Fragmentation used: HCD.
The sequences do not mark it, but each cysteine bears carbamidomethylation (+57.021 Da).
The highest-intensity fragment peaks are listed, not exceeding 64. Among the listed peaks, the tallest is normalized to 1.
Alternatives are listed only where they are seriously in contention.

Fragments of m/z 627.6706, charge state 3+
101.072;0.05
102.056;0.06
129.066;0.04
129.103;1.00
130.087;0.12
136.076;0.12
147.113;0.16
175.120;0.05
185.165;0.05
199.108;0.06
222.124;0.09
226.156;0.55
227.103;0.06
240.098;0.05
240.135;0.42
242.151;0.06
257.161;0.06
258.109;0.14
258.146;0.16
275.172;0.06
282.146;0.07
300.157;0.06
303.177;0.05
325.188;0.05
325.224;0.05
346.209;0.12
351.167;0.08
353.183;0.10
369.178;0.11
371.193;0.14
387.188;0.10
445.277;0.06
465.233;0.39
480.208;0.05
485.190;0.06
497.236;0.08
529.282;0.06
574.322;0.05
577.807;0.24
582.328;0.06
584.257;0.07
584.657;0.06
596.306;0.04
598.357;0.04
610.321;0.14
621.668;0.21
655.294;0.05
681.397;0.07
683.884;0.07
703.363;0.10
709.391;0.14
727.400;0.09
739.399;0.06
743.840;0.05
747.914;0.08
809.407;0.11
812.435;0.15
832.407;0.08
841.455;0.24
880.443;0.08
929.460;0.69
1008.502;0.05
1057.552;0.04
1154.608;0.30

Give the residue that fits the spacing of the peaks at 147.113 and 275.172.
For a gap of 128.059, the match is glutamine (Q), with residue mass 128.059.

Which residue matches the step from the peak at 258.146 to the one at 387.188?
Here the gap is 129.042, a match for glutamate (E) with its residue mass of 129.043.

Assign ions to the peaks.
  147.11 y1
  275.17 y2
  346.21 y3
  445.28 y4
  574.32 y5
  703.36 y6
  832.41 y7
  929.46 y8
  465.23 y8++
  1057.55 y9
  529.28 y9++
  1154.61 y10
  577.81 y10++
  683.88 y12++
  747.91 y13++
  812.44 y14++
  584.66 y15+++
  258.15 b2
  387.19 b3
  727.40 b6
  129.10 y1-H2O
  130.09 y1-NH3
  257.16 y2-H2O
  739.40 y13-NH3++
  240.14 b2-H2O
  369.18 b3-H2O
  497.24 b4-H2O
  610.32 b5-H2O
  709.39 b6-H2O
  102.06 a1
  621.67 parent-H2O+++
  199.11 int(PE-CO)
  226.16 int(PK)
  227.10 int(PE)
  240.10 int(EQ-H2O)
  242.15 int(QI)
  258.11 int(EQ)
  282.15 int(EVA-H2O)
  300.16 int(EVA)
  325.22 int(VPK)
  353.18 int(EQI-H2O)
  371.19 int(EQI)
  485.19 int(PEEE)
  584.26 int(PEEEV)
  655.29 int(PEEEVA)
  101.07 imm Q

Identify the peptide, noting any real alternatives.
EKEQIVPKPEEEVAQK (0.99)